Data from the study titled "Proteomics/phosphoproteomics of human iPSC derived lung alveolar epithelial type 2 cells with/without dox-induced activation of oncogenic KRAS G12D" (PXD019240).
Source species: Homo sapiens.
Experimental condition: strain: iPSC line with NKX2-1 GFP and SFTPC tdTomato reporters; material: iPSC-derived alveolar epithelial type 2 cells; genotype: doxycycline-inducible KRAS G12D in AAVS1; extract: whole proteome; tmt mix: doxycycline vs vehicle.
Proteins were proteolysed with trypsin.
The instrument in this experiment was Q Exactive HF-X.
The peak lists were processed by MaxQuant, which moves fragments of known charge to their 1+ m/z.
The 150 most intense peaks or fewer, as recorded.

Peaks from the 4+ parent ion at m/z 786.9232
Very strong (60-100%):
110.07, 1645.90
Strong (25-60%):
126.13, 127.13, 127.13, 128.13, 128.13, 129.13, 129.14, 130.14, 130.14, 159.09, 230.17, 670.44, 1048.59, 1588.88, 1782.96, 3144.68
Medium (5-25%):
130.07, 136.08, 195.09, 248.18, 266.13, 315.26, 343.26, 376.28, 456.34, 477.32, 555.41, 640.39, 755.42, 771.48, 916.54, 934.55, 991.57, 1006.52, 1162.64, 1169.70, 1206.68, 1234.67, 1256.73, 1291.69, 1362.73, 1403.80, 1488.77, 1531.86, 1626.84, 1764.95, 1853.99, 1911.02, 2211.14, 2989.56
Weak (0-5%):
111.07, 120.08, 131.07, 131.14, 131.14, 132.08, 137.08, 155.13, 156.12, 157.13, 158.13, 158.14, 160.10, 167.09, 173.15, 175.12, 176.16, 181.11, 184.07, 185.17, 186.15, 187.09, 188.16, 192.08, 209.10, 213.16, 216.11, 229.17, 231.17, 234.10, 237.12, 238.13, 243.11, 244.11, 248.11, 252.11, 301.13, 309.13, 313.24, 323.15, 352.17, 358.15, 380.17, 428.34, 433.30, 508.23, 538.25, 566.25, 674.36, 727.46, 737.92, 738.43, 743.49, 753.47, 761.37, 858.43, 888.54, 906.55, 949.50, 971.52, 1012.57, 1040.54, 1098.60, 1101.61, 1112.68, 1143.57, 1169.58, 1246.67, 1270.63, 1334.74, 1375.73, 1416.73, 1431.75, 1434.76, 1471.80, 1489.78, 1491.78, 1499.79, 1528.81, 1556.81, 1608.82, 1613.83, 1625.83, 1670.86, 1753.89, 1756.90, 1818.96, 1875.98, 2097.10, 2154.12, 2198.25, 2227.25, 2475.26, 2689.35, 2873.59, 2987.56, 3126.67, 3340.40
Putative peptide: [+229.1629]-IIVDTYGGWGAHGGGAFSGK[+229.1629]DYTK[+229.1629] - high
Mods: a TMT 6/10/11-plex tag on the N-terminus, a TMT 6/10/11-plex tag on K20 and a TMT 6/10/11-plex tag on K24; Molecular formula: C136[13C]12H221N32[15N]3O40; Explained intensity: 86%; Cleavages seen: 23 of 23; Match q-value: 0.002
Assignments: immonium H at 110.07 | immonium H iso1 at 111.07 | immonium F at 120.08 | reporter at 126.13 | reporter at 127.13 | reporter at 127.13 | reporter at 128.13 | reporter at 128.13 | reporter at 129.13 | reporter at 129.14 | reporter at 130.14 | reporter at 130.14 | reporter at 131.14 | reporter at 131.14 | immonium Y at 136.08 | immonium Y iso1 at 137.08 | immonium W at 159.09 | immonium W iso1 at 160.10 | internal HG-CO at 167.09 | internal AH-CO at 181.11 | internal IV-CO at 185.17 | internal HG at 195.09 | internal AH at 209.10 | internal IV at 213.16 | internal GW-CO at 216.11 | tag ion at 230.17 | tag ion iso1 at 231.17 | internal GGGA at 243.11 | internal GW at 244.11 | internal HGG at 252.11 | internal GAH at 266.13 | internal GGW at 301.13 | internal HGGG at 309.13 | a1 at 315.26 | internal GAHG at 323.15 | b1 at 343.26 | internal GGWG at 358.15 | y1 at 376.28 | a2 at 428.34 | b2 at 456.34 | y2 at 477.32 | b3 at 555.41 | y3 at 640.39 | b4 at 670.44 | y9^2 at 737.92 | y9^2 iso1 at 738.43 | a5 at 743.49 | b5-H2O at 753.47 | y4 at 755.42 | b5 at 771.48 | a6 at 906.55 | b6-H2O at 916.54 | b6 at 934.55 | b7 at 991.57 | y16-NH3^2 at 1040.54 | b8 at 1048.59 | y5 at 1112.68 | y6 at 1169.70 | a9 at 1206.68 | b9 at 1234.67 | y7 at 1256.73 | b10 at 1291.69 | a11 at 1334.74 | b11 at 1362.73 | y8 at 1403.80 | a12 at 1471.80 | b12 at 1499.79 | a13 at 1528.81 | y10 at 1531.86 | b13 at 1556.81 | y11 at 1588.88 | b14 at 1613.83 | y12 at 1645.90 | b15 at 1670.86 | y13-H2O at 1764.95 | y13 at 1782.96 | y14 at 1853.99 | y15 at 1911.02 | y16 at 2097.10 | y17 at 2154.12 | y18 at 2211.14 | y20 at 2475.26 | y22 at 2689.35 | p at 3144.68